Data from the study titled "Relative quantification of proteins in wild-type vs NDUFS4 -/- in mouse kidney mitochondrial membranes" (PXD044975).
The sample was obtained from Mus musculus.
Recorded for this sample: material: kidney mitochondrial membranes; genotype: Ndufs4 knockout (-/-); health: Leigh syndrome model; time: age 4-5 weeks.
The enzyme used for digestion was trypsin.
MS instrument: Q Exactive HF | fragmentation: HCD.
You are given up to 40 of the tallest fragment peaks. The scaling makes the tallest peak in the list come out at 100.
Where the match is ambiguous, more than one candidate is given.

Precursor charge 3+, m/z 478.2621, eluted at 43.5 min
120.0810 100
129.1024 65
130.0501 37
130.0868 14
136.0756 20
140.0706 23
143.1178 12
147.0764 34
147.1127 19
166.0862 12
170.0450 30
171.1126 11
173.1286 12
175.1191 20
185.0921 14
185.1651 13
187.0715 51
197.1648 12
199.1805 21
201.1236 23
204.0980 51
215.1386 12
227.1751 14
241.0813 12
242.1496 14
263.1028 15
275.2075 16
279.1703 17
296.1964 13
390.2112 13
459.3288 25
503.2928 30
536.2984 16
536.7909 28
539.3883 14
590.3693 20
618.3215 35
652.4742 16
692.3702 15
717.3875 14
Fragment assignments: 129.1024 = y1-H2O, 130.0868 = y1-NH3, 147.1127 = y1, 275.2075 = y2, 459.3288 = y4, 536.2984 = y9-H2O^2, 536.7909 = y9-NH3^2, 590.3693 = y5
Top candidate: ETLQEELMALKK [likely, 80%]